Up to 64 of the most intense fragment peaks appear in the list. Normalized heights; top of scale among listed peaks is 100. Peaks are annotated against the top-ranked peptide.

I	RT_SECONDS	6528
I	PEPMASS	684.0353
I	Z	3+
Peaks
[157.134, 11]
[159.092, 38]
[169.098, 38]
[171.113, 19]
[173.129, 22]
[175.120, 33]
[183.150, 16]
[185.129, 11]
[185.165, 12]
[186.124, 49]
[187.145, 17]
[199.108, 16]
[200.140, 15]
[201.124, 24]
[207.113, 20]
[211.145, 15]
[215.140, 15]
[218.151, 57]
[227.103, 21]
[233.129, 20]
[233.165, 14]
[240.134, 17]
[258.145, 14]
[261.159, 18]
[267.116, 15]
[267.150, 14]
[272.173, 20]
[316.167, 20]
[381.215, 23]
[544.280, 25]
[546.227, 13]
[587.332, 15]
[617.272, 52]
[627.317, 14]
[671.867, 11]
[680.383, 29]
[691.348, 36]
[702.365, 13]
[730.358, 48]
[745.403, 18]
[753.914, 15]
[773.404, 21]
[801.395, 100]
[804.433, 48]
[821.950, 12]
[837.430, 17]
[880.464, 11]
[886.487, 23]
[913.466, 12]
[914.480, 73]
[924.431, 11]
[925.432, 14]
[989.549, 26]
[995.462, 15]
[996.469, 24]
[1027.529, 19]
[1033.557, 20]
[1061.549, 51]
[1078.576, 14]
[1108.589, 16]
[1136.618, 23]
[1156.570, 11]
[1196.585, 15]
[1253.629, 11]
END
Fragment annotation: 218.151 is y2 +AK, 381.215 is y3 +Y, 544.280 is y4 +Y, 691.348 is y5 +F, 804.433 is y6 +L, 989.549 is y7 +K[Carbamidomethyl], 1136.618 is y8 +F, 617.272 is b5, 730.358 is b6 +I, 801.395 is b7 +A, 914.480 is b8 +L, 1061.549 is b9 +F, 680.383 is b11²⁺ +K[Carbamidomethyl]L, 753.914 is b12²⁺ +F, 200.140 is y2-H2O, 201.124 is y2-NH3, 671.867 is b11-NH3²⁺, 745.403 is b12-NH3²⁺, 702.365 is a6, 773.404 is a7, 886.487 is a8, 1033.557 is a9, 157.134 is internal AI-CO, 185.129 is internal AI, 233.165 is internal LF-CO, 261.159 is internal LF
Best hit: MREEAIALFK[Carbamidomethyl]LFYYAK (probable)
Modifications: carbamidomethylation on K10
Matched intensity: 54%
Backbone bonds with an ion: 10 of 15
Observed mass: 2049.084 Da

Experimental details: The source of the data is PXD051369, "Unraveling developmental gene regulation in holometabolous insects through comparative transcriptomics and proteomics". Biological source: Bombyx mori. The sample: material: whole animal; time: pupa, day 3 post-pupation; stage: pupa. The protease here was trypsin. Instrument and fragmentation method: Orbitrap Exploris 480, HCD.